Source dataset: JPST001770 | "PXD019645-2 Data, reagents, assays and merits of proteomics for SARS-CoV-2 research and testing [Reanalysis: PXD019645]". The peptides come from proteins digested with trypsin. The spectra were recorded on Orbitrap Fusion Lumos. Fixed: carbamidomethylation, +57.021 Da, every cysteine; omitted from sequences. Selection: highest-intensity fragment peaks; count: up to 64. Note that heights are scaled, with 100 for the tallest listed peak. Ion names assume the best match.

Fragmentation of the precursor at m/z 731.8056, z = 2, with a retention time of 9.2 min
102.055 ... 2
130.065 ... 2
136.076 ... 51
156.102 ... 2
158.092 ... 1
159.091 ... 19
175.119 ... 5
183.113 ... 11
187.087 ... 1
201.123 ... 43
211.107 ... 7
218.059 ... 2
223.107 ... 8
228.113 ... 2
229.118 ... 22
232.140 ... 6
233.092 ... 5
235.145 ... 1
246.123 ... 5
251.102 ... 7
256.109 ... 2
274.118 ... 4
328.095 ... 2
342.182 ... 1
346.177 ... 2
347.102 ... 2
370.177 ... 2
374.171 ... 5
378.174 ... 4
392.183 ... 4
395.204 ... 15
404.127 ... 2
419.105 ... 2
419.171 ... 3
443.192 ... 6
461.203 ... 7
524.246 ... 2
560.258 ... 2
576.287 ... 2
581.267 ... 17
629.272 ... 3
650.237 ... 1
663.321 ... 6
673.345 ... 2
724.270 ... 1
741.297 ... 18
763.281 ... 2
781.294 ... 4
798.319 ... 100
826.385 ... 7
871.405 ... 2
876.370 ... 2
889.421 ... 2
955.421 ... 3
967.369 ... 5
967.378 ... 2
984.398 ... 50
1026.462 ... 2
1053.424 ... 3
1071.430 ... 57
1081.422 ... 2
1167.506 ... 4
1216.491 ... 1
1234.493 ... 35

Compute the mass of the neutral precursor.
Computed: 1461.597 Da. Method: (m/z − 1.00728) × 2.

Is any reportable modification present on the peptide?
No, none.

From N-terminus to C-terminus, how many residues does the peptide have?
Residue count: 12.

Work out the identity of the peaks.
y1 +R	175.119
y2 +G	232.140
y3 +Y	395.204
y4 +E	524.246
y5 +G	581.267
y6 +C	741.297
y7 +G	798.319
y8 +W	984.398
y9 +S	1071.430
y10 +Y	1234.493
b2 +EV	229.118
b3 +Y	392.183
y1-NH3	158.092
y3-NH3	378.174
y6-NH3	724.270
y7-NH3	781.294
y8-NH3	967.369
y9-H2O	1053.424
y10-H2O	1216.491
b2-H2O	211.107
b3-H2O	374.171
b4-H2O	461.203
a1	102.055
a2	201.123
GC internal	218.059
YS-CO internal	223.107
YS-H2O internal	233.092
SW-CO internal	246.123
YS internal	251.102
SW-H2O internal	256.109
SW internal	274.118
CGE internal	347.102
Imm-Y	136.076
Imm-W	159.091

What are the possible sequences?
{"EVYSWGCGEYGR": 0.99}
Apparently also in the isolation window: GHLHDLSEYDAEYSTWNR (3+), giving b5 560.258, y4 576.287, y5 663.321, b6 673.345, y6 826.385, b8 889.421, y7 955.421, y8 1026.462, b10 1167.506